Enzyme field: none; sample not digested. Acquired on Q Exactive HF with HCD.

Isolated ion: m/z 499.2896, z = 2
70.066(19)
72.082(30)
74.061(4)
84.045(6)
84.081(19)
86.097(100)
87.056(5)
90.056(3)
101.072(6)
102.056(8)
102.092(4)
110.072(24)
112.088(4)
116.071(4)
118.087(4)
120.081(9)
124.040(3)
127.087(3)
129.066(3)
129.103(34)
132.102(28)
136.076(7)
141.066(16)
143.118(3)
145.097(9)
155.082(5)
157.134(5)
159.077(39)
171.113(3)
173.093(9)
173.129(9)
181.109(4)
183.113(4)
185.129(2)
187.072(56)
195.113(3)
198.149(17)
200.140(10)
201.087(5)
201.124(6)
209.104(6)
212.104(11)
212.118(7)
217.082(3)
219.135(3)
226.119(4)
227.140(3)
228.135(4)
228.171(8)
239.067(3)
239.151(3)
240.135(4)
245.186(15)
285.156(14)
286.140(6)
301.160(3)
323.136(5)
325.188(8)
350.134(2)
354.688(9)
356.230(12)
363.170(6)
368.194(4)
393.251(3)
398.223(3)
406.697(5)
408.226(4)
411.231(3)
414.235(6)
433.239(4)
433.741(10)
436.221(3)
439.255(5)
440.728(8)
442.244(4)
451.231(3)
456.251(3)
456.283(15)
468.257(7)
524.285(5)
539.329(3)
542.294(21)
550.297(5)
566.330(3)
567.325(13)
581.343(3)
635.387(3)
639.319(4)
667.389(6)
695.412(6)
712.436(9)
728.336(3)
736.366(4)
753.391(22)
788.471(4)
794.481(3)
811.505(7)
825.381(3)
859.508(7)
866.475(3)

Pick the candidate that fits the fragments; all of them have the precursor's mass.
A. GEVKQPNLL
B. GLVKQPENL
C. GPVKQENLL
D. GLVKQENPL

Answer: A, GEVKQPNLL. Totals of matched b and y ions: 12 for A, 5 for B, 6 for C and 5 for D.

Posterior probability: 99%
Matched peaks:
70.066: imm. P
72.082: imm. V
84.045: imm. E-18
84.081: imm. K-17
86.097: imm. L/I
87.056: imm. N
101.072: imm. Q
102.056: imm. E
132.102: y1
159.077: a2
187.072: b2
200.140: internal NL-28
212.104: internal PN
226.119: internal QP
228.135: internal NL
228.171: internal VK
245.186: y2
286.140: b3
325.188: internal PNL
356.230: internal VKQ
368.194: b7-18^2+
414.235: b4
433.741: b8^2+
439.255: y4-17
456.283: y4
468.257: internal KQPN
524.285: b5-18
542.294: b5
695.412: y6-17
712.436: y6
736.366: b7-17
753.391: b7
794.481: y7-17
811.505: y7
866.475: b8